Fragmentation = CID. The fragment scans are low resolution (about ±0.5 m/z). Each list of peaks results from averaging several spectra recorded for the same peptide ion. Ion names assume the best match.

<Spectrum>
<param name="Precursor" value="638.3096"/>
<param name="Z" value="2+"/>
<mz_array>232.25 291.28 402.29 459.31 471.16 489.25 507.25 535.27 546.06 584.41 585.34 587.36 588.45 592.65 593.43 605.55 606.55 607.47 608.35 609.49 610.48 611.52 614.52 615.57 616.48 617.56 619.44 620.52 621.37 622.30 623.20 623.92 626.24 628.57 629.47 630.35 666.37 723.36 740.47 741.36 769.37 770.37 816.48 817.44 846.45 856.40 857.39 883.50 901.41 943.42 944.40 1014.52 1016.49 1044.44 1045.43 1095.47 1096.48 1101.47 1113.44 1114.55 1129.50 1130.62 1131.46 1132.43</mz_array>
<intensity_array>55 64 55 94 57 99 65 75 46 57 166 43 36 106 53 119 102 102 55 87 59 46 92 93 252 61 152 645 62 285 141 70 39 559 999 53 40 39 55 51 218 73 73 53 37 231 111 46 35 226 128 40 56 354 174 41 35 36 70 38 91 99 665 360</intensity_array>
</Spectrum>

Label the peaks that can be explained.
535.27: y4
622.30: y5 +S
769.37: y6 +F
856.40: y7 +S
943.42: y8 +S
1044.44: y9 +T
232.25: b1 +[iTRAQ4plex]-S
507.25: b4 +TSS
741.36: b6 +FS
901.41: b7 +C[Carbamidomethyl]
1014.52: b8 +L
1101.47: b9 +S
402.29: b3-H2O
489.25: b4-H2O
723.36: b6-H2O
883.50: b7-H2O
629.47: p-H2O 2+
623.20: y5 isotope
770.37: y6 isotope
857.39: y7 isotope
944.40: y8 isotope
1045.43: y9 isotope

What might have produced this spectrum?
[iTRAQ4plex]-STSSFSC[Carbamidomethyl]LSR (confidence 99%)

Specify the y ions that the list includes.
y4, y5, y6, y7, y8 and y9.

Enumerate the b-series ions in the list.
b1, b4, b6, b7, b8 and b9.

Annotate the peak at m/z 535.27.
The peak at m/z 535.27 is assigned to y4, which represents the last 4 residues (CLSR), charge 1+.